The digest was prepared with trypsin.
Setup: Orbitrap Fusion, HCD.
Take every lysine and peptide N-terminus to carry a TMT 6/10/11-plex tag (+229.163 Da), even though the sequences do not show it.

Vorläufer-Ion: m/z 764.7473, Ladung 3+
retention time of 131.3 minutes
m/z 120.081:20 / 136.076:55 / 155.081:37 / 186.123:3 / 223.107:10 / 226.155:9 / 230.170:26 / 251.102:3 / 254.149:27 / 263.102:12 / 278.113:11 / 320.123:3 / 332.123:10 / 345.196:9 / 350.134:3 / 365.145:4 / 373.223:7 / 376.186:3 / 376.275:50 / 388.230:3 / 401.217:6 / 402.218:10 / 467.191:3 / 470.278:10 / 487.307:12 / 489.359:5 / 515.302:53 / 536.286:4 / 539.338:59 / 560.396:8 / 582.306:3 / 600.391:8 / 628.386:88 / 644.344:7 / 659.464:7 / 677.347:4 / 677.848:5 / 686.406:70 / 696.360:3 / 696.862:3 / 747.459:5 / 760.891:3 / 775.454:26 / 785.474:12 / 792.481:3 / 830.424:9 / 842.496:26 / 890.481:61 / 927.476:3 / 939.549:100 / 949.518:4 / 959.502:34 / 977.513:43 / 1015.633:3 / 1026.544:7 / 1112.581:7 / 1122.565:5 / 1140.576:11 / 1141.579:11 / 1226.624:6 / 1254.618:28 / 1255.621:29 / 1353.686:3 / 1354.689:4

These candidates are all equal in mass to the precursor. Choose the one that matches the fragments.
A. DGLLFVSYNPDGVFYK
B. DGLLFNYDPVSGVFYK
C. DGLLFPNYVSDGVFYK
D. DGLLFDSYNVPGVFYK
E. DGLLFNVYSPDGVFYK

The answer is DGLLFDSYNVPGVFYK, option D. Matching the b and y ions to the spectrum gives 10 for A, 10 for B, 10 for C, 17 for D and 10 for E.

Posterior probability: 99%
Labelled peaks:
120.08,immonium F
136.08,immonium Y
155.08,int PG
223.11,int SY-28
230.17,cleaved tag
251.10,int SY
254.15,int VPG
263.10,int FD
278.11,int YN
332.12,int FDS-18
345.20,b1
350.13,int FDS
365.15,int SYN
376.19,int LFD
376.28,y1
401.22,int PGVF
402.22,b2
470.28,y6^2
487.31,a3
515.30,b3
539.34,y2
600.39,a4
628.39,b4
686.41,y3
747.46,a5
775.45,b5
785.47,y4
842.50,y5
890.48,b6
939.55,y6
949.52,a7
959.50,b7-18
977.51,b7
1112.58,a8
1122.57,b8-18
1140.58,b8
1141.58,b8+i
1226.62,a9
1254.62,b9
1255.62,b9+i
1353.69,b10
1354.69,b10+i